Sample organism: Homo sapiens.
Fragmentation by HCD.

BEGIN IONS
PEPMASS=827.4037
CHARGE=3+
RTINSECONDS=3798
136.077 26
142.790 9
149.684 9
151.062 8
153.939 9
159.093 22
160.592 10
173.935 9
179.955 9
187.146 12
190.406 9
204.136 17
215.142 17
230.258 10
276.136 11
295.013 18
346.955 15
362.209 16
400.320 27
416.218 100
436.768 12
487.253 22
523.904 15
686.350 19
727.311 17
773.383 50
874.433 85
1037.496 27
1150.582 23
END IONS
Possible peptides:
1) TLFQNPEEGWQLYTSAQAPDGK (confidence 90%)
Modifications: none | Chemical formula: C111H162N28O37 | Error: +9.5 ppm | Matched intensity: 73% | Protein match: Noelin-2 (OLFM2, O95897) | Species: Homo sapiens | Order not fixed by the main ion series: T1-L2, Q4-Q11, A16-Q17, P19-D20, G21-K22
Peak assignments:
- 136.077: imm Y
- 159.093: imm W
- 187.146: a(2)+
- 204.136: y(2)+
- 215.142: b(2)+
- 276.136: internal FQ
- 362.209: b(3)+
- 416.218: y(4)+
- 487.253: y(5)+
- 686.350: y(7)+
- 727.311: internal PEEGWQ
- 773.383: y(8)+
- 874.433: y(9)+
- 1037.496: y(10)+
- 1150.582: y(11)+